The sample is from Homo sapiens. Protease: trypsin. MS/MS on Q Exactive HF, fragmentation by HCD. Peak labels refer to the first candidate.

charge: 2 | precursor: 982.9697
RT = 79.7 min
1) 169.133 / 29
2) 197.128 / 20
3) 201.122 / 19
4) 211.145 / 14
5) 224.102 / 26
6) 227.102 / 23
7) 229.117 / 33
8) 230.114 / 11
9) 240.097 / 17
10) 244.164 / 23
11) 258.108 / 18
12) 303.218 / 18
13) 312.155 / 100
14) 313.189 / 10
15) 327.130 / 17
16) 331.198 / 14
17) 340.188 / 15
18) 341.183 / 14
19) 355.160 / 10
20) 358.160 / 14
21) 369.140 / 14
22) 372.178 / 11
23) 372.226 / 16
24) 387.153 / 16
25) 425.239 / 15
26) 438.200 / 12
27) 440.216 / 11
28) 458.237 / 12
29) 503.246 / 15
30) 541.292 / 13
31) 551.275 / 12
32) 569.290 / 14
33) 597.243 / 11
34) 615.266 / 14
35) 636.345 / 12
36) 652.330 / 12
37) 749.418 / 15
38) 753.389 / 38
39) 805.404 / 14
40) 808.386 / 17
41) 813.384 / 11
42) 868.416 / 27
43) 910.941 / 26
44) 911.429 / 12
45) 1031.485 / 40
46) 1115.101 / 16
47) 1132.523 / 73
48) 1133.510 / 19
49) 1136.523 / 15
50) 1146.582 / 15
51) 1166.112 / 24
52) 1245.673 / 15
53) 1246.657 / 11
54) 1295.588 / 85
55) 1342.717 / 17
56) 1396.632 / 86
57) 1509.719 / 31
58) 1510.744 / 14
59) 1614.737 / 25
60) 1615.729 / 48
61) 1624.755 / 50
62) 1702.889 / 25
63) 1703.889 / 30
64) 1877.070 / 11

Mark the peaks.
169.133 internal-PV-28
197.128 internal-PV
201.122 internal-DL-28
224.102 b3-18
229.117 internal-DL
244.164 y2
312.155 internal-PVD
313.189 y3-18
331.198 y3
341.183 b4
425.239 internal-PVDL
438.200 b5-18
503.246 y5
551.275 b6-18
569.290 b6
652.330 b7-18
753.389 y7
868.416 y8
910.941 y16^2
1031.485 y9
1132.523 y10
1295.588 y11
1396.632 y12
1509.719 y13
1624.755 y14

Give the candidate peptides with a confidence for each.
{"GSPVDLTYTYDHLGDSPK": "secure, 99%"}

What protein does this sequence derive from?
NADH-ubiquinone oxidoreductase 75 kDa subunit, mitochondrial (NDUFS1, P28331), residues 433 to 450.

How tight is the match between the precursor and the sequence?
Theoretical m/z 982.9654; mass error +4.3 ppm.

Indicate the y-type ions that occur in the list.
y2, y3, y5, y7, y8, y9, y10, y11, y12, y13, y14 and y16.